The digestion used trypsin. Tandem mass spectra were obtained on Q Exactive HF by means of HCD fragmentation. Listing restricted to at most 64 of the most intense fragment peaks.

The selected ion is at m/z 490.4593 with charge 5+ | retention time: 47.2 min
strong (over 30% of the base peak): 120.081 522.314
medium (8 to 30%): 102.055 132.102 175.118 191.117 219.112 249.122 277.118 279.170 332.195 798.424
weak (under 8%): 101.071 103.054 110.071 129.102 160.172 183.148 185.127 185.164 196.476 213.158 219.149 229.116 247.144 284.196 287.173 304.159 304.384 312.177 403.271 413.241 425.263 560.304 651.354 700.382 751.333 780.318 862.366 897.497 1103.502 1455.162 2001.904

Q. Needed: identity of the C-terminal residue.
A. That is arginine (R).

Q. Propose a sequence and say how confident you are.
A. FALVELQNLHDDGVVFEPIHR, probability 99%

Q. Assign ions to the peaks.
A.
101.07: imm Q
102.06: imm E
110.07: imm H
120.08: imm F
175.12: y1+
185.13: int(AL)
185.16: int(LV-CO)
191.12: a2+
213.16: int(LV)
219.11: b2+
219.15: int(VF-CO)
229.12: int(VE)
247.14: int(VF)
249.12: int(FE-CO)
277.12: int(FE)
284.20: int(ALV)
312.18: y2+
332.20: b3+
413.24: int(ALVE)
425.26: y3+
522.31: y4+
560.30: b5+
651.35: y5+
798.42: y6+
897.50: y7+

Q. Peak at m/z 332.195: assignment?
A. The ion b3+ accounts for m/z 332.195: the first 3 residues (FAL), charge 1+.